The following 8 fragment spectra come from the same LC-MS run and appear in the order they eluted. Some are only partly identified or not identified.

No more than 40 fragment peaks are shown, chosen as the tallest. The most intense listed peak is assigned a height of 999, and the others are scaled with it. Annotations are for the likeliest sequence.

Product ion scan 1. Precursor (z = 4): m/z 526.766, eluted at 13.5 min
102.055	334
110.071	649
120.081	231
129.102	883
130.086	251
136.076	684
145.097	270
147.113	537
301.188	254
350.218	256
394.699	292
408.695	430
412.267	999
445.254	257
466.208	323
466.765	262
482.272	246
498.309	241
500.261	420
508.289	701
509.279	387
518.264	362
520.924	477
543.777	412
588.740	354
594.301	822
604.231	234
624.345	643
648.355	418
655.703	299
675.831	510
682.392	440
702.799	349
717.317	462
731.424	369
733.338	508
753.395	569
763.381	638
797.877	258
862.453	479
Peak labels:
| m/z | ion |
|---|---|
| 445.254 | y4 |
| 731.424 | y7 |
| 862.453 | y8 |
| 500.261 | y9++ |
| 543.777 | y10++ |
| 594.301 | y11++ |
| 675.831 | y12++ |
| 797.877 | y14++ |
| 412.267 | b4 |
| 624.345 | b6 |
| 753.395 | b7 |
| 301.188 | TKA internal |
| 102.055 | immonium E |
| 110.071 | immonium H |
| 136.076 | immonium Y |
Matches:
  RIAAPDEYTSHMGTKAAQR isolated at M+1 (0.99)
Calculated mass: 2102.0327 Da; Cleavages seen: 10 of 18; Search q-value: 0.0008; From protein: Beta-ketoacyl-[acyl-carrier-protein] synthase III (fabH, B2UPJ0); Position in protein: 54-72; Measured neutral mass: 2103.035 Da (M+1 peak)

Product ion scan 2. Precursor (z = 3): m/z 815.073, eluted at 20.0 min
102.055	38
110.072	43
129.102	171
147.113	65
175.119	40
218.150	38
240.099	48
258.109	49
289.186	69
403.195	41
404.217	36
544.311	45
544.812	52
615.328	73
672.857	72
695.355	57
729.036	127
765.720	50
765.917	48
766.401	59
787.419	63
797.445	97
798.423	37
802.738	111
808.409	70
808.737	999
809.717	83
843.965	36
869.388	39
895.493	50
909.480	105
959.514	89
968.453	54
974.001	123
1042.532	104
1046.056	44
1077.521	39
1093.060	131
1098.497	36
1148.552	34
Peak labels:
| m/z | ion |
|---|---|
| 147.113 | y1 |
| 218.150 | y2 |
| 289.186 | y3 |
| 404.217 | y4 |
| 959.514 | y9 |
| 544.311 | y10++ |
| 672.857 | y13++ |
| 258.109 | b2 |
| 869.388 | b7 |
| 968.453 | b8 |
| 129.102 | y1-H2O |
| 240.099 | b2-H2O |
| 102.055 | a1 |
| 808.409 | p-H2O+++ |
| 808.737 | p-NH3+++ |
| 110.072 | immonium H |
| 544.812 | y10++ isotope |
Matches:
  EQTHEMLVEAGEKGQEKIDAAK isolated at M+2 (0.85)
Calculated mass: 2440.1904 Da; Cleavages seen: 10 of 21; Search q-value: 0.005; From protein: ATP synthase subunit b (atpF, B2UNX8); Position in protein: 76-97; Measured neutral mass: 2442.197 Da (M+2 peak)

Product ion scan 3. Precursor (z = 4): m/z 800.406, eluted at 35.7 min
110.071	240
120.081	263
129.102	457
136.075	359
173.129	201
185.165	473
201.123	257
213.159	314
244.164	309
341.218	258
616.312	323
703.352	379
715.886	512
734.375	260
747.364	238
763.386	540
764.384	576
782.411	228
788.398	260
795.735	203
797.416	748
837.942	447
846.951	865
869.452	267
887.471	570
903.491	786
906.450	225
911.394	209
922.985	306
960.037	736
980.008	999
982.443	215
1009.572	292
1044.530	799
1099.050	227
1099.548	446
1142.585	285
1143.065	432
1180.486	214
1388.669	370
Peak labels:
| m/z | ion |
|---|---|
| 244.164 | y2 |
| 715.886 | y12++ |
| 797.416 | y13++ |
| 846.951 | y14++ |
| 903.491 | y15++ |
| 960.037 | y16++ |
| 1009.572 | y17++ |
| 1180.486 | b11 |
| 129.102 | y1-H2O |
| 837.942 | y14-H2O++ |
| 120.081 | immonium F |
| 136.075 | immonium Y |
Matches:
  SDIGFNSSENEVLLVYPDRTEFLEKAPK isolated at M+1 (0.80)
Measured neutral mass: 3197.595 Da (M+1 peak)

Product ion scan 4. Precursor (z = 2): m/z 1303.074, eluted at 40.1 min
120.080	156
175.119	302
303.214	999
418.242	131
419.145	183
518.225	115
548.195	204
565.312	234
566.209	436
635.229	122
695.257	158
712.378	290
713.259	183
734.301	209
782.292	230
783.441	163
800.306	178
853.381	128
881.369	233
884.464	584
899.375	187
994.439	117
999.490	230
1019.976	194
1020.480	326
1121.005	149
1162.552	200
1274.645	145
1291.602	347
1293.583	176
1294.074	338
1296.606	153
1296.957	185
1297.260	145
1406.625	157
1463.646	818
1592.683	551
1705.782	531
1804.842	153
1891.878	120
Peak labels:
| m/z | ion |
|---|---|
| 175.119 | y1 |
| 303.214 | y2 |
| 418.242 | y3 |
| 565.312 | y4 |
| 712.378 | y5 |
| 884.464 | y7 |
| 999.490 | y8 |
| 1162.552 | y9 |
| 1291.602 | y10 |
| 1406.625 | y11 |
| 1463.646 | y12 |
| 1592.683 | y13 |
| 1705.782 | y14 |
| 853.381 | y14++ |
| 1804.842 | y15 |
| 1891.878 | y16 |
| 1019.976 | y17++ |
| 1121.005 | y19++ |
| 566.209 | b5 |
| 800.306 | b7 |
| 899.375 | b8 |
| 548.195 | b5-H2O |
| 782.292 | b7-H2O |
| 881.369 | b8-H2O |
| 1293.583 | p-H2O++ |
| 1294.074 | p-NH3++ |
| 120.080 | immonium F |
| 1020.480 | y17++ isotope |
Matches:
  FTDSDFSVLEGDEYDTAFFDKR isolated at M+1 (0.99)
Calculated mass: 2603.1340 Da; Cleavages seen: 17 of 21; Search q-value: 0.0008; From protein: UDP-N-acetylmuramate (Amuc_0681, B2UPY3); Position in protein: 151-172; Measured neutral mass: 2604.133 Da (M+1 peak)

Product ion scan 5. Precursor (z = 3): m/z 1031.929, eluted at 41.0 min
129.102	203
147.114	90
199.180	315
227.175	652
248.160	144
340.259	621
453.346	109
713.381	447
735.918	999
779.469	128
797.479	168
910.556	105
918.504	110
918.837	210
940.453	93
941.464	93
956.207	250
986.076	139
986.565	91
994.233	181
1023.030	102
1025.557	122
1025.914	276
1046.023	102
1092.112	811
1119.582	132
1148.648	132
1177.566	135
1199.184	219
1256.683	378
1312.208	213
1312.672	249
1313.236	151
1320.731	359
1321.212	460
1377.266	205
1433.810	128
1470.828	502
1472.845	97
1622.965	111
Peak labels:
| m/z | ion |
|---|---|
| 147.114 | y1 |
| 248.160 | y2 |
| 1470.828 | y15 |
| 735.918 | y15++ |
| 986.076 | y20++ |
| 1092.112 | y22++ |
| 1148.648 | y23++ |
| 1199.184 | y24++ |
| 1256.683 | y25++ |
| 1320.731 | y26++ |
| 1377.266 | y27++ |
| 918.504 | y27+++ |
| 1433.810 | y28++ |
| 956.207 | y28+++ |
| 227.175 | b2 |
| 340.259 | b3 |
| 453.346 | b4 |
| 797.479 | b7 |
| 910.556 | b8 |
| 1622.965 | b15 |
| 129.102 | y1-H2O |
| 1312.208 | y26-NH3++ |
| 779.469 | b7-H2O |
| 199.180 | a2 |
| 1025.914 | p-NH3+++ |
| 918.837 | y27+++ isotope |
Matches:
  ILLLQDTLPDKTTGLPGGTGSAIARELLTK isolated at M+1 (0.90)
Calculated mass: 3091.7493 Da; Cleavages seen: 11 of 29; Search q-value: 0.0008; From protein: Uncharacterized protein (Amuc_1717, B2UMH9); Position in protein: 233-262; Measured neutral mass: 3092.765 Da (M+1 peak)

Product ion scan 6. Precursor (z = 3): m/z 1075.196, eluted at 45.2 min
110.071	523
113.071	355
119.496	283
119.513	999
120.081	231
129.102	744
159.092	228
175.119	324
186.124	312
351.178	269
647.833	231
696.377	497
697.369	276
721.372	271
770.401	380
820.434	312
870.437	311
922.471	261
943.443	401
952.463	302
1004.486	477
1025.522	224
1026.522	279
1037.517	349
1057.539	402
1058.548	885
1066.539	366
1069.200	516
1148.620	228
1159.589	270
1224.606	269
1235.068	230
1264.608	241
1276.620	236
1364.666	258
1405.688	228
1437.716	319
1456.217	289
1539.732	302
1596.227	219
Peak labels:
| m/z | ion |
|---|---|
| 696.377 | y6 |
| 129.102 | y1-H2O |
| 186.124 | y2-H2O |
| 110.071 | immonium H |
| 120.081 | immonium F |
Matches:
  SPKTEVIDGVEHFVVSCGITSDSHPFFTGK isolated at M+3 (0.35)
Measured neutral mass: 3222.566 Da (M+3 peak)

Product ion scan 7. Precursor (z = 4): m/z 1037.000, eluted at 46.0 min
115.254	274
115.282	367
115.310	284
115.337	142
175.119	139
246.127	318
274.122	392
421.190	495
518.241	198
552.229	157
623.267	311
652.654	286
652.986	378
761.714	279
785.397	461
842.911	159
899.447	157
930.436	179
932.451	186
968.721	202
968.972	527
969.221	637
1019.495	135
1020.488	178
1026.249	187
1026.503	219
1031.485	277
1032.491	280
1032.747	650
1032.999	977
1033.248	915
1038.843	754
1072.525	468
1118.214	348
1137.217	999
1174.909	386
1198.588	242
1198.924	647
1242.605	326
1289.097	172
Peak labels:
| m/z | ion |
|---|---|
| 175.119 | y1 |
| 785.397 | y14++ |
| 842.911 | y15++ |
| 652.654 | y17+++ |
| 761.714 | y20+++ |
| 1038.843 | y28+++ |
| 1072.525 | y29+++ |
| 1118.214 | y30+++ |
| 1137.217 | y31+++ |
| 1174.909 | y32+++ |
| 1198.588 | y33+++ |
| 968.721 | y35++++ |
| 274.122 | b2 |
| 421.190 | b3 |
| 552.229 | b4 |
| 623.267 | b5 |
| 930.436 | b8 |
| 1031.485 | b9 |
| 518.241 | y9-NH3++ |
| 246.127 | a2 |
| 1032.491 | p-H2O++++ |
| 1032.747 | p-NH3++++ |
| 652.986 | y17+++ isotope |
| 968.972 | y35++++ isotope |
| 969.221 | y35++++ 2nd isotope |
| 1032.999 | p-NH3++++ isotope |
| 1033.248 | p-NH3++++ 2nd isotope |
| 1198.924 | y33+++ isotope |
Matches:
  C[+71.0371]VFMAIGHTPNTSFLGDLVDRDDAGYIIRETGMMATR (0.40)
Measured neutral mass: 4143.971 Da

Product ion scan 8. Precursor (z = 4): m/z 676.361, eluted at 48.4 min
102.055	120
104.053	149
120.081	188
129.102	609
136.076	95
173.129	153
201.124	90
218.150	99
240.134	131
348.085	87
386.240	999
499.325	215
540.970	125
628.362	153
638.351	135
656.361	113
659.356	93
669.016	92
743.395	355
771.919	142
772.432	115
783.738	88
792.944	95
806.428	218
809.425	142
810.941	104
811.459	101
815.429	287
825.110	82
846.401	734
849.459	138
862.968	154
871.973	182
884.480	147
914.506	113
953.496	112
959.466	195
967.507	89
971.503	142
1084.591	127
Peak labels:
| m/z | ion |
|---|---|
| 218.150 | y2 |
| 386.240 | y4 |
| 499.325 | y5 |
| 628.362 | y6 |
| 743.395 | y7 |
| 846.401 | y8 |
| 809.425 | y15++ |
| 656.361 | b6 |
| 884.480 | b8 |
| 971.503 | b9 |
| 1084.591 | b10 |
| 771.919 | b14++ |
| 815.429 | b15++ |
| 871.973 | b16++ |
| 129.102 | y1-H2O |
| 201.124 | y2-NH3 |
| 638.351 | b6-H2O |
| 953.496 | b9-H2O |
| 806.428 | b15-H2O++ |
| 862.968 | b16-H2O++ |
| 240.134 | PAA internal |
| 348.085 | CDE internal |
| 102.055 | immonium E |
| 104.053 | immonium M |
Matches:
  KTPELSLDSIMQKASILCDEIPAAK isolated at M+1 (0.99)
Calculated mass: 2700.4078 Da; Cleavages seen: 13 of 24; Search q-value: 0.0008; From protein: Transporter, hydrophobe/amphiphile efflux-1 (HAE1) family (Amuc_2030, B2UP69); Position in protein: 632-656; Measured neutral mass: 2701.415 Da (M+1 peak)

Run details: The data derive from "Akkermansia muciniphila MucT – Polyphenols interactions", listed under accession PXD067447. Organism: Akkermansia muciniphila ATCC BAA-835. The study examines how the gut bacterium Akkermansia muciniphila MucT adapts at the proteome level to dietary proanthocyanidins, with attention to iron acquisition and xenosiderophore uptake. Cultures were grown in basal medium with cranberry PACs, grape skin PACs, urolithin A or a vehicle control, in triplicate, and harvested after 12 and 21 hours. Experimental condition: strain: MucT (ATCC BAA-835); material: cells; medium: basal medium; treatment: vehicle control; time: 12 h. Protease for the digest: trypsin. Instrument: Orbitrap Exploris 480; fragmentation: HCD.